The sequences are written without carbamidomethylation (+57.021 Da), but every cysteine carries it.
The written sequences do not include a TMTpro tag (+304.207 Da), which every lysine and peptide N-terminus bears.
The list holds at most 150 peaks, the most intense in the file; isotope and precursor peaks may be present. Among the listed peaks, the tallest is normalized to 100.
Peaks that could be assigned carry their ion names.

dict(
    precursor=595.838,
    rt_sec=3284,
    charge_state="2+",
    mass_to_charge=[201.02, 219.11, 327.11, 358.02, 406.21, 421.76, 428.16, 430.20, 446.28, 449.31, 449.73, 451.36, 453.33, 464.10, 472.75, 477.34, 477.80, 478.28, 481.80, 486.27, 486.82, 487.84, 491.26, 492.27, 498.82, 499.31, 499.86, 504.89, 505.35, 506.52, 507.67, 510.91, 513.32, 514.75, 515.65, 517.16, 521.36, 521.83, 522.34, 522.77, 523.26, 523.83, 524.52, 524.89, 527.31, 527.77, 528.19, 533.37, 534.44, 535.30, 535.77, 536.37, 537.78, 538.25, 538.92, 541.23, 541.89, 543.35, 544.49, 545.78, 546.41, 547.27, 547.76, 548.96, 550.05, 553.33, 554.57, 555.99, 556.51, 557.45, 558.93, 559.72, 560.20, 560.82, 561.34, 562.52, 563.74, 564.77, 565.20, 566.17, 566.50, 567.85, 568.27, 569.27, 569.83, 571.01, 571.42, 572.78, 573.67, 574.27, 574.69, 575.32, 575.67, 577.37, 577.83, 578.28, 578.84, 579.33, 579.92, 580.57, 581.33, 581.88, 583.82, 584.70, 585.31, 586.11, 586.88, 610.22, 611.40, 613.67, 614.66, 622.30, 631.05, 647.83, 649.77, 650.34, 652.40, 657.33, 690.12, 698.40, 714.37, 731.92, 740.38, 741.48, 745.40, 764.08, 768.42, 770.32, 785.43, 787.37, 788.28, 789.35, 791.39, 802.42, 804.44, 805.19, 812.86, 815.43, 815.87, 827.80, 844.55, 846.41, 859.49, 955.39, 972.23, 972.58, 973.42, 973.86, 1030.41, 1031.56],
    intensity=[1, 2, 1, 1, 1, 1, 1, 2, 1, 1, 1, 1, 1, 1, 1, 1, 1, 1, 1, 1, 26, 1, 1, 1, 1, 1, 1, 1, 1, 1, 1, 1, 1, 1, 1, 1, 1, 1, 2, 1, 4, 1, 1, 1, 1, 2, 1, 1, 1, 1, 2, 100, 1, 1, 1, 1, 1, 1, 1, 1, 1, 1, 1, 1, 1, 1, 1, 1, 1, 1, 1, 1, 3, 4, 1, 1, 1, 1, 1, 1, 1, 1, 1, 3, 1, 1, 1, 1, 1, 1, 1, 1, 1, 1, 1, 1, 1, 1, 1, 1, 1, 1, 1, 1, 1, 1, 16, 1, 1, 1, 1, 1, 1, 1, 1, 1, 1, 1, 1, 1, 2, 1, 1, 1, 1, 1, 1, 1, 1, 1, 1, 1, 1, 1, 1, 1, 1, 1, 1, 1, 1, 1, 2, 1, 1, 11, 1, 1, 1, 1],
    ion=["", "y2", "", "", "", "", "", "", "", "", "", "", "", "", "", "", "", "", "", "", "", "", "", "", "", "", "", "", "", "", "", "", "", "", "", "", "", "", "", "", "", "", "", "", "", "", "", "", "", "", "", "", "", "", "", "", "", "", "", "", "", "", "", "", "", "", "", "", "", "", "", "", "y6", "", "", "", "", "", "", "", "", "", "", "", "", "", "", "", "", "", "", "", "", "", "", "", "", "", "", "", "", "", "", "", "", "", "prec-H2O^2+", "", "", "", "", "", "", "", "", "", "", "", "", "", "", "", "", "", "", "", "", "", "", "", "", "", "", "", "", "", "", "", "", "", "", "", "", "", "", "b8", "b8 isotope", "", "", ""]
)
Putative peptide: TAGPNGGLVT (confidence 0.90)
Elemental formula: C45[13C]7H88N12[15N]2O17 | Theoretical neutral mass: 1189.6627 Da | Matched intensity: 15% | Organism: Streptomyces formicae | Observed mass: 1189.661 Da | Cleavage: one end was not made by the enzyme

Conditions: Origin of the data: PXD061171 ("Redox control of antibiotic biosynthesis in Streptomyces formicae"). The material is from Streptomyces formicae. Recorded for this sample: material: whole-cell biomass; medium: SFM agar; time: 5 days growth. Protease used: trypsin. The spectra come from Orbitrap Eclipse, and fragmentation was by CID. Low-resolution MS/MS; allow 0.5 m/z on fragment masses.